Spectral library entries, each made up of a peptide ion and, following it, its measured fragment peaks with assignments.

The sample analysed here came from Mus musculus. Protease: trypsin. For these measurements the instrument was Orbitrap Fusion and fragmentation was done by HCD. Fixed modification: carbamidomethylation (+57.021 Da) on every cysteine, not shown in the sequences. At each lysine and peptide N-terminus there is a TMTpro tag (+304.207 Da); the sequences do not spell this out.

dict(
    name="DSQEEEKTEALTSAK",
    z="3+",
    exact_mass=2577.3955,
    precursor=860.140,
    mz_array=np.array([173.4974,173.5065,230.1704,232.1766,233.1809,305.2146,420.2419,451.3211,522.3591,609.3903,710.4360,727.8856,755.6638,764.3723,778.4212,778.9835,823.5214,828.9366,833.9227,842.4240,842.9306,854.1426,864.4608,878.4489,893.4206,894.5566,908.0238,934.9878,1020.0391,1022.4610,1029.0255,1055.5443,1080.0859,1124.6511,1137.6085,1173.6129,1175.1201,1202.6300,1208.6438,1321.7163]),
    intensity_array=np.array([100.0,11.8,34.9,15.0,17.7,17.8,26.9,39.1,29.4,35.1,44.7,28.3,9.3,12.0,19.6,12.4,22.5,13.4,14.5,14.6,28.2,11.5,10.1,60.2,13.4,29.9,17.4,19.0,10.8,20.0,13.0,17.4,17.0,19.8,15.4,13.2,15.6,16.7,38.7,10.6]),
    ion=["","","","","","tag ion","b1","y1","y2","y3","y4","b7++","","b4","","y9++","y5","","b9-H2O++","","b9++","precursor-H2O+++","","b10++","b5","y6","y11++","b11++","","b6","b13++","b14-H2O++","y14++","y8","","","","","",""]
)
P(correct): 99%

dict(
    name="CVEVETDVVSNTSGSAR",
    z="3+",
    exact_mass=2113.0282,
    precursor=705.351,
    mz_array=np.array([102.0552,149.5389,149.5481,149.5577,149.5687,149.5784,149.5881,173.4989,175.1194,195.0764,201.1238,212.1035,229.1190,230.1703,263.1073,305.2160,312.6941,323.2249,347.1828,388.2900,396.7158,442.2755,450.2486,451.3221,465.2489,541.3452,564.3155,564.4056,579.3804,650.4196,673.3674,692.3416,693.3584,730.9236,779.3658,792.4268,832.5219,878.4334,921.4684,1137.5432]),
    intensity_array=np.array([16.8,10.9,23.0,43.0,45.6,25.7,16.6,12.5,14.6,10.9,20.9,14.2,13.0,17.2,10.9,24.5,11.2,12.1,14.1,23.8,12.5,17.6,11.2,64.3,20.5,13.0,20.7,15.9,16.3,24.3,30.8,23.6,100.0,38.5,76.9,58.0,11.7,58.0,17.9,30.3]),
    ion=["E immonium","","","","","","","","y1","","VE-CO internal","","VE internal","","","tag ion","","","","","","","","","b1","","b2","","","","","","b3","","y8","b4","","y9","b5","b7"]
)
P(correct): 99%

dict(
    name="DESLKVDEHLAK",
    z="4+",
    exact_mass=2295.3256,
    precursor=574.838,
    mz_array=np.array([110.0713,173.4978,230.1703,249.0982,267.1090,305.2152,323.2258,338.7205,386.7551,388.2892,432.2422,451.3214,477.2646,503.2792,522.3590,534.3224,545.3067,548.3021,554.6396,562.3532,579.3810,582.3623,591.3563,598.8437,635.4426,636.3198,640.8914,656.3579,656.8593,676.4337,698.4044,712.7385,722.4158,744.8943,748.9286,754.4185,762.4255,762.9256,770.9153,831.4594]),
    intensity_array=np.array([63.9,23.1,15.1,10.4,12.1,25.0,14.1,13.9,8.7,19.4,19.1,100.0,11.7,16.2,81.9,17.9,9.8,10.4,15.3,11.0,12.9,33.3,37.1,11.6,44.6,12.2,15.6,43.9,47.4,27.4,64.4,13.0,8.2,8.7,20.7,12.1,11.5,95.1,15.8,9.3]),
    ion=["H immonium","","","EH-H2O internal","EH internal","tag ion","","","y4++","","","y1","","","y2","","","","b9+++","","","","b5++","","y3","b3","b6++","","","","b7++","","","","","b8-NH3++","","b8++","","b9++"]
)
P(correct): 99%

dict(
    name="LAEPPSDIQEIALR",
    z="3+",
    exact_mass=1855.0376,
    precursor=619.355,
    mz_array=np.array([102.0553,104.0531,120.0811,136.0760,149.5401,149.5495,149.5592,149.5700,149.5798,149.5892,173.5014,175.1193,230.1702,300.1194,305.2158,390.3051,397.1735,418.3003,451.3222,472.3263,489.3380,548.3743,571.3155,580.3668,590.3867,601.3687,617.3795,719.4308,720.4041,729.4280,819.4272,842.5100,883.4323,957.5402,958.5267,964.5237,1014.5520,1044.5710,1141.6237,1238.6810]),
    intensity_array=np.array([20.5,13.0,37.7,59.9,18.8,34.0,65.8,59.1,37.5,15.9,22.1,46.0,12.0,15.4,36.0,12.0,22.0,100.0,79.2,28.4,56.4,14.6,15.2,13.5,23.3,30.3,11.9,12.7,13.6,49.9,14.4,34.5,14.9,32.7,12.0,12.7,17.6,42.7,69.2,12.8]),
    ion=["E immonium","","","","","","","","","","","y1","","PSD internal","tag ion","a1","PPSD internal","b1","","y4","b2","","y10++","","a3","y5","","","","y6","","y7","","y8","","","b7","y9","y10","y11"]
)
P(correct): 99%